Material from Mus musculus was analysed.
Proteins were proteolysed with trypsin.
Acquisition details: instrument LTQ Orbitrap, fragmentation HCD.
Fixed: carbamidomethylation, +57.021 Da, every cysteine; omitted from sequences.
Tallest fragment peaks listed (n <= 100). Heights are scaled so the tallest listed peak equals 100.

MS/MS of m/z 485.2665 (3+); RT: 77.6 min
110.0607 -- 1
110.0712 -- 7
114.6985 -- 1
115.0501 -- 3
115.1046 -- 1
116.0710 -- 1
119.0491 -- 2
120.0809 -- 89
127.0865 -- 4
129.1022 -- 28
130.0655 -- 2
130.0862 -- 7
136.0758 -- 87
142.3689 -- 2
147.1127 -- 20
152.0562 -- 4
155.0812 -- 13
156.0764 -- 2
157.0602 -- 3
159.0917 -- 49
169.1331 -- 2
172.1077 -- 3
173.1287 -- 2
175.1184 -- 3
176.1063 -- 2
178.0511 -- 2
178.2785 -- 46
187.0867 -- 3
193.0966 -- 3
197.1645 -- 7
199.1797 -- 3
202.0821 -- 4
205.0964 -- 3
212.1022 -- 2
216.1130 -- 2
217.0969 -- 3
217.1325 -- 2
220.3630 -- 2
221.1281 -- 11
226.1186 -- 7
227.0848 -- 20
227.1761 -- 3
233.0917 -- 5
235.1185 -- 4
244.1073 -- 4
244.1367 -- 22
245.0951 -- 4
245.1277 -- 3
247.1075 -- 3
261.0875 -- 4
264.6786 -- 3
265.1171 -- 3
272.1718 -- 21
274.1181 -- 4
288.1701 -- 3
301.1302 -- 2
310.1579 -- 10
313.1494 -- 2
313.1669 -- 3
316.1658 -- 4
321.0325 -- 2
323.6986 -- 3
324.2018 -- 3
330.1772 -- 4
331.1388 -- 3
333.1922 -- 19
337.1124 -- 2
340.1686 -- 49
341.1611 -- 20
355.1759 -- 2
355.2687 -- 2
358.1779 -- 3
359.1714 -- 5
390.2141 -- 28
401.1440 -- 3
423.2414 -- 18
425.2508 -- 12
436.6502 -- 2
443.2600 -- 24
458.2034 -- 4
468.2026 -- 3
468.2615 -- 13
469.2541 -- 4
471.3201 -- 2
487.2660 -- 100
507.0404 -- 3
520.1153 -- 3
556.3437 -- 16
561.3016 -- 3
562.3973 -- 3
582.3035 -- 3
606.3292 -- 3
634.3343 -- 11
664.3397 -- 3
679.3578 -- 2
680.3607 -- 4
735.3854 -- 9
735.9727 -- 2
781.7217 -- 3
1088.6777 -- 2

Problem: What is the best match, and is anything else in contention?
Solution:
  SNKLLYTFPGWK, probability 0.99

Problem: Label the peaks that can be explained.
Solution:
| m/z | ion |
|---|---|
| 147.1127 | y(1) |
| 333.1922 | y(2) |
| 390.2141 | y(3) |
| 487.2660 | y(4) |
| 244.1367 | y(4)++ |
| 634.3343 | y(5) |
| 735.3854 | y(6) |
| 202.0821 | b(2) |
| 330.1772 | b(3) |
| 443.2600 | b(4) |
| 556.3437 | b(5) |
| 561.3016 | b(10)++ |
| 129.1022 | y(1)-H2O |
| 130.0862 | y(1)-NH3 |
| 316.1658 | y(2)-NH3 |
| 469.2541 | y(4)-H2O |
| 313.1494 | b(3)-NH3 |
| 425.2508 | b(4)-H2O |
| 127.0865 | int PG-CO |
| 155.0812 | int PG |
| 199.1797 | int LL-CO |
| 216.1130 | int GW-CO |
| 217.1325 | int FP-CO |
| 227.1761 | int LL |
| 244.1073 | int GW |
| 245.1277 | int FP |
| 247.1075 | int YT-H2O |
| 265.1171 | int YT |
| 341.1611 | int PGW |
| 355.2687 | int KLL |
| 120.0809 | imm. F |
| 136.0758 | imm. Y |
| 159.0917 | imm. W |

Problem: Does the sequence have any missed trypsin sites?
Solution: 1 missed: after K3.

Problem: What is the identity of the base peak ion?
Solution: The ion y(4) accounts for m/z 487.2660: the last 4 residues (PGWK), charge 1+.

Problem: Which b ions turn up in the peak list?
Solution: b2, b3, b4, b5 and b10.

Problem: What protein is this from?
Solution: WD repeat domain 36 (Wdr36, Q3TAQ9), residues 183 to 194.